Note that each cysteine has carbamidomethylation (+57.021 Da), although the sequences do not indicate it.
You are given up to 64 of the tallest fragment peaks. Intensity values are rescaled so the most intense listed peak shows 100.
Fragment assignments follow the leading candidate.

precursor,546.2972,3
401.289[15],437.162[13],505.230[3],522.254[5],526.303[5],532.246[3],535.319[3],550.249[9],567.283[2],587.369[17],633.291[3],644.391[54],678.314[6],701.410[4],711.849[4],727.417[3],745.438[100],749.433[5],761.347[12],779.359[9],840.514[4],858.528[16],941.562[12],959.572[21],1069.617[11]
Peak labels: y(3) (401.289), y(4) (587.369), y(5) (644.391), y(6) (745.438), y(7) (858.528), y(8) (959.572), b(5) (550.249), b(6) (678.314), b(7) (779.359), y(7)-18 (840.514), y(8)-18 (941.562), y(9)-18 (1069.617), y(9)-18(2+) (535.319), b(5)-18 (532.246), b(7)-18 (761.347), a(5) (522.254)
Peptide matches:
* SGYELQTLTGWLLR: secure, 99%
Calculated monoisotopic mass: 1635.8621 Da | Precursor error: +4.7 ppm | Cleavages seen: 7 of 13 | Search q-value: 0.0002

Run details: The material is from Arabidopsis thaliana. The sample: strain: Col-0; time: 2.5 weeks growth; medium: soil, 16 hour photoperiod. Cleaved with trypsin. The peptides were measured on Q Exactive.